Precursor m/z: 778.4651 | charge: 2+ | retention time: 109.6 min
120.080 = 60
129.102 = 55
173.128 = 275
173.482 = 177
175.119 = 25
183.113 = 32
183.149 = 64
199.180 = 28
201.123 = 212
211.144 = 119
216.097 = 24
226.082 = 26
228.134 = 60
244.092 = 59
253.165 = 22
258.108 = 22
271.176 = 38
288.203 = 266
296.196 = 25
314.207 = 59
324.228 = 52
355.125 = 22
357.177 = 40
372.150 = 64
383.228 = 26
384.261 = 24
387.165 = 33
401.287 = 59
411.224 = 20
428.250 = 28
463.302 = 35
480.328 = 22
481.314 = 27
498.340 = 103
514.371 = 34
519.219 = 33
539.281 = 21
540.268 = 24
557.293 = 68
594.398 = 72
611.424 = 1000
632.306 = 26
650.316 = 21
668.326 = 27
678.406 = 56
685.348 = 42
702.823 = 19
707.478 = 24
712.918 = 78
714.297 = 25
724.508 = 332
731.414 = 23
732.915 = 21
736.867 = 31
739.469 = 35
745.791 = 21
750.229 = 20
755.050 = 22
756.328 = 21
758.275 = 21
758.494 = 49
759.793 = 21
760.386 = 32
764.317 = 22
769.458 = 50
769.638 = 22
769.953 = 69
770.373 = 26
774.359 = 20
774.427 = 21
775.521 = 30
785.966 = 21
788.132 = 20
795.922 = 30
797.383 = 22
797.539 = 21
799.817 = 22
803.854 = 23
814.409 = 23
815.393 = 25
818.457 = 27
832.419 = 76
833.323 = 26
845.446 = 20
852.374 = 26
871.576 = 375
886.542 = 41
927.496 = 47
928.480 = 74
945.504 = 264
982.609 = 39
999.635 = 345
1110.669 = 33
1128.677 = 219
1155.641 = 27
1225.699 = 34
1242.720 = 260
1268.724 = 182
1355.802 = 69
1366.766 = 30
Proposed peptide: SLLNEQFLPLIRL
Estimated probability: 0.99
Mods: none; Mass error: +1.5 ppm; Explained intensity: 80%; Bonds covered: 11 of 12; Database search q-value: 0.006; Source protein: HEAT repeat-containing protein 1 (HEATR1, Q9H583); Residues: 419-431; Organism: Homo sapiens; Measured neutral mass: 1554.916 Da; Residues the ladder does not order: S1-L2
Peak assignments: 120.080: imm(F), 173.128: a2, 183.113: b2-18, 183.149: int LP-28, 201.123: b2, 211.144: int LP, 216.097: int NE-28, 226.082: int NE-18, 228.134: int LN, 244.092: int NE, 258.108: int EQ, 271.176: y2-17, 288.203: y2, 296.196: b3-18, 314.207: b3, 324.228: int LPL, 357.177: int LNE, 372.150: int NEQ, 384.261: y3-17, 401.287: y3, 411.224: b4-17, 428.250: b4, 480.328: int PLIR, 514.371: y4, 519.219: int NEQF, 539.281: b5-18, 540.268: b5-17, 557.293: b5, 594.398: y5-17, 611.424: y5, 668.326: b6-17, 678.406: y11(2+), 685.348: b6, 707.478: y6-17, 712.918: b12(2+), 724.508: y6, 769.458: parent-18(2+), 769.953: parent-17(2+), 814.409: b7-18, 815.393: b7-17, 832.419: b7, 871.576: y7, 927.496: b8-18, 928.480: b8-17, 945.504: b8, 982.609: y8-17, 999.635: y8, 1110.669: y9-18, 1128.677: y9, 1155.641: b10, 1225.699: y10-17, 1242.720: y10, 1268.724: b11, 1355.802: y11

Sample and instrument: The sample derives from Homo sapiens. Conditions of this sample: run type: fraction series; strain: SK-N-MC expressing HLA-A*02:01; material: cells; health: Ewing sarcoma; treatment: interferon gamma; dose: 100 IU/mL; time: 24 h; extract: HLA class I peptides (bb7.2 immunoprecipitation); fraction: 7. Digestion protocol: none (no protease). The measurements used Orbitrap Fusion as the mass spectrometer and HCD for fragmentation.